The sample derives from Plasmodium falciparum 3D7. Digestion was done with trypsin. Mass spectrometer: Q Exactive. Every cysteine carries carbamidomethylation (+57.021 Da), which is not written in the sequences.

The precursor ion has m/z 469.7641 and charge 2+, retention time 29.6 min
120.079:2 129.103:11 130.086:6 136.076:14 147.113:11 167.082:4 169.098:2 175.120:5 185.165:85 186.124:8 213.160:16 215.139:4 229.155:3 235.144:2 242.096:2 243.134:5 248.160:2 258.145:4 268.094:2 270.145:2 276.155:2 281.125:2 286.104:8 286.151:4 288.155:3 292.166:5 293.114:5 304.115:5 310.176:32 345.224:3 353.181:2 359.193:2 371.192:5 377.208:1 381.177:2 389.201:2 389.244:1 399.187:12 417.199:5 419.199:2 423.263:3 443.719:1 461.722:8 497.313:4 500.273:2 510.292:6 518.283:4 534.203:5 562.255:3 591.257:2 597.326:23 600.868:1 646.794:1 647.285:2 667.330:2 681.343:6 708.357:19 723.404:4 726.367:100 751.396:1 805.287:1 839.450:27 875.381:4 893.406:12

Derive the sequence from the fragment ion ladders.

The precursor appears at m/z 469.7641 with charge 2+; its neutral mass is 937.514 Da.

Start at 19.018 (water plus a proton) and follow the y series from the C-terminus:
y1 147.113: +128.095 = K
y2 310.176: +163.063 = Y
y3 423.263: +113.087 = L/I
y4 510.292: +87.029 = S
y5 597.326: +87.034 = S
y6 726.367: +129.041 = E
y7 839.450: +113.083 = L/I
Spacing between the final y ion and MH+: 99.07 = V

The match is the peptide VIESSIYK. Its calculated mass is 937.512 Da. These steps cannot tell L from I.

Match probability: 99%
What each peak is: 147.113 is y(1), 310.176 is y(2), 423.263 is y(3), 510.292 is y(4), 597.326 is y(5), 726.367 is y(6), 839.450 is y(7), 213.160 is b(2), 129.103 is y(1)-H2O, 130.086 is y(1)-NH3, 292.166 is y(2)-H2O, 708.357 is y(6)-H2O, 185.165 is a(2), 215.139 is internal-IE-CO, 243.134 is internal-IE, 270.145 is internal-SSI-H2O, 286.104 is internal-ESS-H2O, 288.155 is internal-SSI, 304.115 is internal-ESS, 417.199 is internal-IESS, 136.076 is Imm-Y